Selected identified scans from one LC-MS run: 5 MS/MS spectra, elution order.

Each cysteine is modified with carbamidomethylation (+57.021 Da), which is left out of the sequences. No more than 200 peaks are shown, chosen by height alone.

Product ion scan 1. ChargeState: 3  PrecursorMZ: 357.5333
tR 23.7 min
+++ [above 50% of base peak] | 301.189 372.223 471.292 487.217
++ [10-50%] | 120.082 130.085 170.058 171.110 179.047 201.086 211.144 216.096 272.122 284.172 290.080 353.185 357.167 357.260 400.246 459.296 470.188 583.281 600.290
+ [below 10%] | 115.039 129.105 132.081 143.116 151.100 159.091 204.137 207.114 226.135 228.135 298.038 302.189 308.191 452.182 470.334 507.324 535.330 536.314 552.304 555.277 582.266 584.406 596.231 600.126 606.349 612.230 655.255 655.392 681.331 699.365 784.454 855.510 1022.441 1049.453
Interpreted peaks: 204.137 -> y2 +GK, 301.189 -> y3 +P, 372.223 -> y4 +A, 471.292 -> y5 +V, 784.454 -> y8 +EAI, 855.510 -> y9 +A, 216.096 -> b2 +TN, 487.217 -> b5 +AEA, 600.290 -> b6 +I, 699.365 -> b7 +V, 130.085 -> y1-NH3, 470.188 -> b5-NH3, 583.281 -> b6-NH3, 201.086 -> internal AE, 272.122 -> internal AEA, 302.189 -> y3+i
Candidates: {"TNAEAIVAPGK": 0.99}
Modified residues: none; Bond coverage: 7 of 10; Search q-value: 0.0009; Taxon: Ornithodoros moubata

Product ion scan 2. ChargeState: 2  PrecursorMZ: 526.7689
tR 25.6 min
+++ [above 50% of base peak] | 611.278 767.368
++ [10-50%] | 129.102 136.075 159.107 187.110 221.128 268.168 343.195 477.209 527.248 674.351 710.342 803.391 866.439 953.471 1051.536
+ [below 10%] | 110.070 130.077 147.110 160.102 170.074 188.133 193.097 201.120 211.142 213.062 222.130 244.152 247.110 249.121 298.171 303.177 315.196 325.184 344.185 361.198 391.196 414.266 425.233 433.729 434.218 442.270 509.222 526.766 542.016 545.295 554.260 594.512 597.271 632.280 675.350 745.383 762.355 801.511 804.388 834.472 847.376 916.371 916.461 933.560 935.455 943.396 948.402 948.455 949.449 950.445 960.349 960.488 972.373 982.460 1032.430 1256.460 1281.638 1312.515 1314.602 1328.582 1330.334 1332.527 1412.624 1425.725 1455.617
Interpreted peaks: 391.196 -> y3 +ESR, 554.260 -> y4 +Y, 611.278 -> y5 +G, 710.342 -> y6 +V, 767.368 -> y7 +G, 866.439 -> y8 +V, 433.729 -> y8²⁺, 953.471 -> y9 +S, 187.110 -> b2 +VS, 343.195 -> b4 +VG, 442.270 -> b5 +V, 935.455 -> y9-H2O, 268.168 -> b3-H2O, 325.184 -> b4-H2O, 136.075 -> immonium Y
Candidates: {"VSVGVGYESR": 0.90}
Modified residues: none; Bond coverage: 7 of 9; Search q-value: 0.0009; Taxon: Ornithodoros moubata

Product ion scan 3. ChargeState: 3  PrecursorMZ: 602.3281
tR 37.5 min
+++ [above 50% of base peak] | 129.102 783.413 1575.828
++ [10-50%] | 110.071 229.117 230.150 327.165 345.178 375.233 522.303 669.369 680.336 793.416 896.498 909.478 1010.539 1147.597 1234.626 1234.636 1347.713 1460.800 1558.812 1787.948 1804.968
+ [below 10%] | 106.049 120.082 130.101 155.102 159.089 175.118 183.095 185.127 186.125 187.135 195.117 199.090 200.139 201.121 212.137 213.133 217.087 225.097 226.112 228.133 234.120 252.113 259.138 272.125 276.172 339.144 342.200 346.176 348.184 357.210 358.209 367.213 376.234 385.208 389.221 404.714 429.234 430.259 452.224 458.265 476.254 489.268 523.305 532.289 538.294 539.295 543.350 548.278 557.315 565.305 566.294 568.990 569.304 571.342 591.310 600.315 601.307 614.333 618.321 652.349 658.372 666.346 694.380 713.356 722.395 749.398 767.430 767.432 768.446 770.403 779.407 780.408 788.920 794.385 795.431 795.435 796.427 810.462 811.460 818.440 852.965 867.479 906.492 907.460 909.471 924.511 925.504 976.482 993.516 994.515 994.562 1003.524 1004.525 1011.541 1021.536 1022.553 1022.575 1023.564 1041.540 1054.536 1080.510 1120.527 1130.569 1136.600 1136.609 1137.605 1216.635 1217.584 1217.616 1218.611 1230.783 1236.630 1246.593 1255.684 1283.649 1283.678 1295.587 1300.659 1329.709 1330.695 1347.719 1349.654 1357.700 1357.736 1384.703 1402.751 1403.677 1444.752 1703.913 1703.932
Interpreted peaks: 175.118 -> y1 +R, 276.172 -> y2 +T, 375.233 -> y3 +V, 522.303 -> y4 +F, 669.369 -> y5 +F, 783.413 -> y6 +N, 896.498 -> y7 +L, 1010.539 -> y8 +N, 1147.597 -> y9 +H, 1234.636 -> y10 +S, 1347.719 -> y11 +L, 1460.800 -> y12 +L, 1575.828 -> y13 +D, 1703.932 -> y14 +K, 230.150 -> b2 +TK, 345.178 -> b3 +D, 458.265 -> b4 +L, 571.342 -> b5 +L, 658.372 -> b6 +S, 795.435 -> b7 +H, 909.478 -> b8 +N, 1022.553 -> b9 +L, 1136.609 -> b10 +N, 1283.678 -> b11 +F, 259.138 -> y2-NH3, 652.349 -> y5-NH3, 993.516 -> y8-NH3, 1130.569 -> y9-NH3, 565.305 -> y9-H2O²⁺, 1216.635 -> y10-H2O, 1217.616 -> y10-NH3, 1329.709 -> y11-H2O, 1330.695 -> y11-NH3, 722.395 -> y12-NH3²⁺, 1558.812 -> y13-NH3, 779.407 -> y13-H2O²⁺, 212.137 -> b2-H2O, 327.165 -> b3-H2O, 389.221 -> b7-H2O²⁺, 543.350 -> a5, 994.562 -> a9, 1255.684 -> a11, 1804.968 -> prec, 200.139 -> internal NL-CO, 201.121 -> internal LS, 225.097 -> internal SH, 228.133 -> internal NL, 229.117 -> internal DL, 339.144 -> internal SHN, 342.200 -> internal DLL, 357.210 -> internal KDL, 429.234 -> internal DLLS, 452.224 -> internal LSHN, 110.071 -> immonium H, 120.082 -> immonium F, 376.234 -> y3+i, 523.305 -> y4+i, 994.515 -> y8-NH3+i, 1011.541 -> y8+i, 1023.564 -> b9+i, 1137.605 -> b10+i, 1218.611 -> y10-NH3+i
Candidates: {"TKDLLSHNLNFFVTR": 0.99}
Modified residues: none; Bond coverage: 14 of 14; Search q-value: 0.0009; Taxon: Ornithodoros moubata

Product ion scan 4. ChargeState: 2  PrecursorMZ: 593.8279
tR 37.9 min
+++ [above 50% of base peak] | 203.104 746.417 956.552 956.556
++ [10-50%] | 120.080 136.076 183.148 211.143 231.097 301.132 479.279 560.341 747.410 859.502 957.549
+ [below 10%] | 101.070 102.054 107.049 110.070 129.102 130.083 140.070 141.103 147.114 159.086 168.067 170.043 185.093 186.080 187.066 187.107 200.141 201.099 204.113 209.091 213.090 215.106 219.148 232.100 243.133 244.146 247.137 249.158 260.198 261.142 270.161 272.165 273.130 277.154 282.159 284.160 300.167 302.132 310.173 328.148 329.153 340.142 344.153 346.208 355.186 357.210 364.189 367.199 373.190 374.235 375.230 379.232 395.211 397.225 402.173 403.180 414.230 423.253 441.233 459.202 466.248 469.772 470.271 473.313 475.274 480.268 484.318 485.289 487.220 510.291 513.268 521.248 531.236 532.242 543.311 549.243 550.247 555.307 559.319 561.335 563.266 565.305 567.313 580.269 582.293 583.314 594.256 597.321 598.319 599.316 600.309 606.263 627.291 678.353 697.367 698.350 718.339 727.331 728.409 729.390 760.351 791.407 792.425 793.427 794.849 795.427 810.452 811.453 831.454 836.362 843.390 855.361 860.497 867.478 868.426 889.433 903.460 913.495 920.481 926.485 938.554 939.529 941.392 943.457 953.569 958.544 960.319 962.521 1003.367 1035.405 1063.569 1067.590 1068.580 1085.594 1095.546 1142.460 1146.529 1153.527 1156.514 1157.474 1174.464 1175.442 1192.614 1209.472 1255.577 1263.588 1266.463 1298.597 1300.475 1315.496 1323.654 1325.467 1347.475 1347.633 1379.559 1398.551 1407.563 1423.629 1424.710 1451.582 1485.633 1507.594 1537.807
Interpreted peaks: 147.114 -> y1 +K, 260.198 -> y2 +L, 374.235 -> y3 +N, 473.313 -> y4 +V, 560.341 -> y5 +S, 746.417 -> y6 +W, 859.502 -> y7 +L, 956.556 -> y8 +P, 1085.594 -> y9 +E, 543.311 -> y9²⁺, 231.097 -> b2 +TE, 328.148 -> b3 +P, 441.233 -> b4 +L, 129.102 -> y1-H2O, 357.210 -> y3-NH3, 272.165 -> y5-NH3²⁺, 728.409 -> y6-H2O, 729.390 -> y6-NH3, 938.554 -> y8-H2O, 939.529 -> y8-NH3, 469.772 -> y8-H2O²⁺, 470.271 -> y8-NH3²⁺, 1067.590 -> y9-H2O, 1068.580 -> y9-NH3, 213.090 -> b2-H2O, 203.104 -> a2, 183.148 -> internal PL-CO, 187.107 -> internal SV, 211.143 -> internal PL, 373.190 -> internal WSV, 397.225 -> internal PLW, 697.367 -> internal PLWSVN, 102.054 -> immonium E, 232.100 -> b2+i, 329.153 -> b3+i
Candidates: {"TEPLWSVNLK": 0.99}
Modified residues: none; Bond coverage: 9 of 9; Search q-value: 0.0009; Taxon: Ornithodoros moubata

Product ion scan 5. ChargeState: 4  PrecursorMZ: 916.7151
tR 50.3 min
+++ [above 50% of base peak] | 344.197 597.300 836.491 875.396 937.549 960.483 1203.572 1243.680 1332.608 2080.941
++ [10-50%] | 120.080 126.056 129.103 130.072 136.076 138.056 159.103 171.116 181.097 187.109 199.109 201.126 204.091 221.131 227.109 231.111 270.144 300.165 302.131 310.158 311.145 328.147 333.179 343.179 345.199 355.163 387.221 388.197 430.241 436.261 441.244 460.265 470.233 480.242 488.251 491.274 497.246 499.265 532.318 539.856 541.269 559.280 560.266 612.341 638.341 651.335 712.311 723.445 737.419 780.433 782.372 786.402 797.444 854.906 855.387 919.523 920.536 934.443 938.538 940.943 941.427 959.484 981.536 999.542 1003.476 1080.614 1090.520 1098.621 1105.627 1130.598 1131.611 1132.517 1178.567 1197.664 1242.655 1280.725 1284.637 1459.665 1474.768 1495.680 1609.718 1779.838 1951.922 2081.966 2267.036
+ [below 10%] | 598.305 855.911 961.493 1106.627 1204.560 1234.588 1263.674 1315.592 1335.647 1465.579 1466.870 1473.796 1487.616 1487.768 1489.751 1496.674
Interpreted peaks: 597.300 -> y5, 875.396 -> y7 +YD, 1003.476 -> y8 +K, 1132.517 -> y9 +E, 1203.572 -> y10 +A, 1332.608 -> y11 +E, 1495.680 -> y12 +Y, 1609.718 -> y13 +N, 854.906 -> y14²⁺ +V, 1779.838 -> y15 +A, 940.943 -> y16²⁺ +T, 1951.922 -> y17 +A, 2080.941 -> y18 +E, 1090.520 -> y19²⁺ +V, 2267.036 -> y20 +S, 797.444 -> b7, 999.542 -> b9 +TT, 1098.621 -> b10 +V, 1197.664 -> b11 +V, 130.072 -> y2-NH3²⁺, 1315.592 -> y11-NH3, 231.111 -> b2-H2O, 344.197 -> b3-H2O, 441.244 -> b4-H2O, 780.433 -> b7-NH3, 981.536 -> b9-H2O, 1080.614 -> b10-H2O, 1280.725 -> b12-H2O, 221.131 -> a2, 187.109 -> internal VS, 120.080 -> immonium F, 136.076 -> immonium Y, 345.199 -> b3-H2O+i, 598.305 -> y5+i, 1496.674 -> y12+i
Candidates: {"FTLPPLQTTVVTVSVEATAVNYEAEKYDTYGTR": 0.99}
Modified residues: none; Bond coverage: 19 of 32; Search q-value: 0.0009; Taxon: Ornithodoros moubata

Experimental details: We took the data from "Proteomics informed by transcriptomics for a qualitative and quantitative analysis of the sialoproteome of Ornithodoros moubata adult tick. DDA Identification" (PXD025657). Sample origin: Ornithodoros moubata. Saliva of adult Ornithodoros moubata ticks was analysed separately for females and males to characterise the salivary proteome. Three biological replicate saliva pools per sex were run by label-free DDA LC-MS/MS. Recorded for this sample: material: saliva; time: adult. Proteolysis: trypsin. The instrument was TripleTOF 6600.